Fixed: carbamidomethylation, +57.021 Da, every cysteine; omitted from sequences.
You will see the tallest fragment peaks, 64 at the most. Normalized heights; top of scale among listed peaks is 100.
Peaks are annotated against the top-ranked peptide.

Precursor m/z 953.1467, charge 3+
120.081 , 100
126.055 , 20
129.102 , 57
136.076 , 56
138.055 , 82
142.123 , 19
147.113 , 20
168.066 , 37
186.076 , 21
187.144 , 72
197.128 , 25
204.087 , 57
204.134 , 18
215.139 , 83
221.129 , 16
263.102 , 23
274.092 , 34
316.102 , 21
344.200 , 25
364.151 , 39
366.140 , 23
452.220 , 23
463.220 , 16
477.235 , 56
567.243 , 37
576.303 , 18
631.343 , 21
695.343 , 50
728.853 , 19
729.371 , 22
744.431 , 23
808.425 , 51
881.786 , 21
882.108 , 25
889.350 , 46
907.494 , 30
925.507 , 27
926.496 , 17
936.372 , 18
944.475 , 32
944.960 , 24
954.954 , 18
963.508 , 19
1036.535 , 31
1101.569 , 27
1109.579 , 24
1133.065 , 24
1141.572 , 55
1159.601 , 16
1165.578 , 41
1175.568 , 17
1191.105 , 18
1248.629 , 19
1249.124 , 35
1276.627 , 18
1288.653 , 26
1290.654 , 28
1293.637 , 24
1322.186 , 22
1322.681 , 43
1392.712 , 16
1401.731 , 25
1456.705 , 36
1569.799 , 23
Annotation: y1 +K (147.113), y2 +G (204.134), y4 +M[Oxidation]T (452.220), y5 +D (567.243), y6 +K (695.343), y7 +L (808.425), y8 +V (907.494), y9 +E (1036.535), y10 +E (1165.578), y11 +Q (1293.637), y12 +Y (1456.705), y12++ (728.853), y13 +L (1569.799), y19++ (1141.572), y20++ +V (1191.105), y21++ +D (1248.629), b2 +LT (215.139), b4 +FD (477.235), b5 +V (576.303), b10 (1175.568), b11 +L (1288.653), b12 +L (1401.731), y1-H2O (129.102), y6-CH4SO (631.343), y7-CH4SO (744.431), y19-CH4SO++ (1109.579), y19-NH3++ (1133.065), b2-H2O (197.128), b3-H2O (344.200), a2 (187.144), int(FD) (263.102), int(TFD) (364.151), int(TFDV) (463.220), immonium F (120.081), immonium Y (136.076), y21++ M+1 (1249.124)
Sequence: LTFDVNQDNKLLYQEEVLKDM[Oxidation]TGK [almost certain]
Modified residues: oxidation on M21
Precursor error: -1.1 ppm
Intensity explained: 62%
Backbone bonds with an ion: 17 of 23
Protein: Alpha-2-macroglobulin (LOC127362165, A0A8P4G730)
Location: 1278-1301
Organism: Dicentrarchus labrax
Order not shown by the fragments: L1-T2, N6-K10, M21-T22

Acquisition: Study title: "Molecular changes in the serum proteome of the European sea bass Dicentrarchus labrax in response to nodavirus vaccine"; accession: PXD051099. The origin of the sample is Dicentrarchus labrax. The study characterises the serum proteome of European sea bass by shotgun proteomics and compares serum from fish vaccinated against red-spotted grouper nervous necrosis nodavirus (RGNNV) with serum from unvaccinated fish. Sample conditions: material: blood serum. The digestion used trypsin. The instrument was Orbitrap Exploris 480.